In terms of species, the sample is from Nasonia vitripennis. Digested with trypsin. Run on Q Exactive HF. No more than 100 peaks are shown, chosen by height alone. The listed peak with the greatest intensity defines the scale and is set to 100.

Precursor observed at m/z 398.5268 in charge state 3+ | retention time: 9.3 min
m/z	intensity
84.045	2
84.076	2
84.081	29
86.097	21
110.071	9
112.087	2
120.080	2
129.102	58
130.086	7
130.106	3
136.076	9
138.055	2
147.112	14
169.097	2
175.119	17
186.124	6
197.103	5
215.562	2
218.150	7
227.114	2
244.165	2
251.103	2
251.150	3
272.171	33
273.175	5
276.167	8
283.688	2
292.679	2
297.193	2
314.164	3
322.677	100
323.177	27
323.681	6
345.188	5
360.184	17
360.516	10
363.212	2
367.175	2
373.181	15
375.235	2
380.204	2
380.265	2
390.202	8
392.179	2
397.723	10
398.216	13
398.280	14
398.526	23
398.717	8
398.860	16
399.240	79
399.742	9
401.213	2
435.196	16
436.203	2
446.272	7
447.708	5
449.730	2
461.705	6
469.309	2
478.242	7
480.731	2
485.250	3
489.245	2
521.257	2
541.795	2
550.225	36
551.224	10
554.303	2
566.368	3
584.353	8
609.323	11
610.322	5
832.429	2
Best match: DYRDSREPR - 0.99
Chemical formula: C48H76N18O18
Calculated mass: 1192.5585 Da
Error: +0.1 ppm
Explained intensity: 47%
Bonds covered: 6 of 8
Peak assignments:
- 84.045: immonium E-H2O
- 112.087: immonium R-NH3
- 136.076: immonium Y
- 175.119: y1
- 251.103: a2
- 272.171: y2
- 273.175: y2 13C
- 314.164: y5-NH3(2+)
- 322.677: y5(2+)
- 323.177: y5(2+) 13C
- 323.681: y5(2+) 13C2
- 360.184: y8(3+)
- 360.516: y8(3+) 13C
- 373.181: int(SRE)
- 398.526: p(3+)
- 398.860: p(3+) 13C
- 401.213: y3
- 435.196: b3
- 436.203: b3 13C
- 449.730: y7-NH3(2+)
- 461.705: b7(2+)
- 550.225: b4
- 551.224: b4 13C